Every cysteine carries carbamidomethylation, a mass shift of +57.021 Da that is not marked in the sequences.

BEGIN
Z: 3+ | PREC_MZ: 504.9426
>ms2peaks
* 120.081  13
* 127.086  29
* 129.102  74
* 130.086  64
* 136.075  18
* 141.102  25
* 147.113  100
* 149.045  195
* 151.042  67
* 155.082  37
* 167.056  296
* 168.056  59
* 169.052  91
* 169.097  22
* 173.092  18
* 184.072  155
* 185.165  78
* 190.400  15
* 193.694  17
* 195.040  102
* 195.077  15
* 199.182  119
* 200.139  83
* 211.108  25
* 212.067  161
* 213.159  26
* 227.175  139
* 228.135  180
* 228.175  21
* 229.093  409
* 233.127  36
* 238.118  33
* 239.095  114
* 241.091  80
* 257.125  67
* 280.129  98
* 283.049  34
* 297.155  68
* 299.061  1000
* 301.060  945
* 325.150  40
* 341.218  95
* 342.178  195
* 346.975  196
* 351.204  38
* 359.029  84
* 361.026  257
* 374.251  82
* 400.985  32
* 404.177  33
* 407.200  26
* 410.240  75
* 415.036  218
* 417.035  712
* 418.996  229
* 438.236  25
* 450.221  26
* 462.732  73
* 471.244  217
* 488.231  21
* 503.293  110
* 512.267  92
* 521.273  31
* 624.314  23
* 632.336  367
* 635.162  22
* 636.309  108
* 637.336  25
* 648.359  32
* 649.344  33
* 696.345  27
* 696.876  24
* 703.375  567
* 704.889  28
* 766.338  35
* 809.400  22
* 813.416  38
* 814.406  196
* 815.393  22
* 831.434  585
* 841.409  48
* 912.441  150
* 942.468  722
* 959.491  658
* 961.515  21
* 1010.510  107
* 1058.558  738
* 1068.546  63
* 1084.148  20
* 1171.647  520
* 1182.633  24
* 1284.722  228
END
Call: NNLLVQQAEEARK 0.99
Modified residues: none
Elemental formula: C63H109N21O22
Monoisotopic mass: 1511.8056 Da
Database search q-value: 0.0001
Order not shown by the fragments: A11-R12
Peak annotations: {"y(9)": 1058.56, "y(8)-NH3": 942.47, "y(8)": 959.49, "y(7)": 831.43, "y(6)": 703.38, "y(10)": 1171.65, "b(2)": 229.09, "y(5)": 632.34, "y(11)": 1284.72, "y(8)-H2O++": 471.24, "y(7)-NH3": 814.41, "b(3)": 342.18, "int(NL)": 228.14, "b(2)-NH3": 212.07, "int(LL)": 227.18, "int(LL-CO)": 199.18, "y(4)": 503.29, "y(1)": 147.11, "int(NLL)": 341.22, "int(NL-CO)": 200.14, "y(3)": 374.25, "int(LV-CO)": 185.17, "y(1)-H2O": 129.10, "int(QQ)": 257.13, "y(1)-NH3": 130.09, "b(3)-NH3": 325.15, "y(7)-H2O": 813.42, "y(9)-NH3++": 521.27, "int(LV)": 213.16, "b(4)-NH3": 438.24, "int(LL) isotope": 228.18}

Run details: Species listed for the study: Spodoptera frugiperda and Trichoplusia ni. Sample details: strain: High Five; material: cells; extract: tryptic peptides, high pH reversed-phase prefractionated; method: MaxQuant Andromeda peak list, HCD FTMS. For digestion, trypsin was used. Fragment peaks have been charge-reduced to 1+ wherever their charge could be determined.